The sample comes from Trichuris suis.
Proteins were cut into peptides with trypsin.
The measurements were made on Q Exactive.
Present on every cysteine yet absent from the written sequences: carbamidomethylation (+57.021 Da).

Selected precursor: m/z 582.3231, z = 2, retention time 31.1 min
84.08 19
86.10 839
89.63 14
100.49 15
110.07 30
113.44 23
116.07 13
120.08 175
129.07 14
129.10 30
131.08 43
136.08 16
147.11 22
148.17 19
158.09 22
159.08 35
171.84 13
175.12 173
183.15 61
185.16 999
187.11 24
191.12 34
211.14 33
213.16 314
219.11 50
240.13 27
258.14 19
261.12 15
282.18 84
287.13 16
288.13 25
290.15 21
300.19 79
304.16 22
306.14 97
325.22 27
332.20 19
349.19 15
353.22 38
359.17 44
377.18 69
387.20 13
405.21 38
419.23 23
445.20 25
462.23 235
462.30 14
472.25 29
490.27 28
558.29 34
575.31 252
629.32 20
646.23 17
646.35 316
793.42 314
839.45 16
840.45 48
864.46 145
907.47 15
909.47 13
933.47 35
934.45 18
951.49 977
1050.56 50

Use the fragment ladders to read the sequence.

The precursor, m/z 582.3231 with charge state 2+, has neutral mass 1162.632 Da.

The y ladder begins at 19.018 (water plus a proton) and is read from the C-terminus:
y1 175.12: +156.10 = R
y2 304.16: +129.04 = E
y3 405.21: +101.05 = T
y4 462.23: +57.02 = G
y5 575.31: +113.08 = L/I
y6 646.35: +71.04 = A
y7 793.42: +147.07 = F
y8 864.46: +71.04 = A
y9 951.49: +87.03 = S
y10 1050.56: +99.07 = V
From the last y ion to the intact peptide (MH+): 113.08 = L/I

b fragments, read from the N-terminus, starting with one proton (1.007):
b2 213.16: +212.15 = a gap (could be L/I + V, in either order)
b3 300.19: +87.03 = S

The matched peptide reads LVSAFALGTER and has a calculated mass of 1162.635 Da. The ladders do not distinguish L from I.

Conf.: 99%
Matched peaks:
185.16 a(2)
951.49 y(9)
86.10 imm L/I
646.35 y(6)
793.42 y(7)
213.16 b(2)
575.31 y(5)
462.23 y(4)
120.08 imm F
175.12 y(1)
864.46 y(8)
306.14 internal SAF
282.18 b(3)-H2O
300.19 b(3)
377.18 internal SAFA
1050.56 y(10)
219.11 internal AF
131.08 internal SA-CO
353.22 b(4)-H2O
405.21 y(3)
933.47 y(9)-H2O
159.08 internal SA
558.29 y(5)-NH3
191.12 internal AF-CO
240.13 internal VSA-H2O
445.20 y(4)-NH3
288.13 internal SAF-H2O
187.11 internal VS
304.16 y(2)
158.09 y(1)-NH3
290.15 internal AFA
629.32 y(6)-NH3
258.14 internal VSA
332.20 internal FAL
934.45 y(9)-NH3
287.13 y(2)-NH3
387.20 y(3)-H2O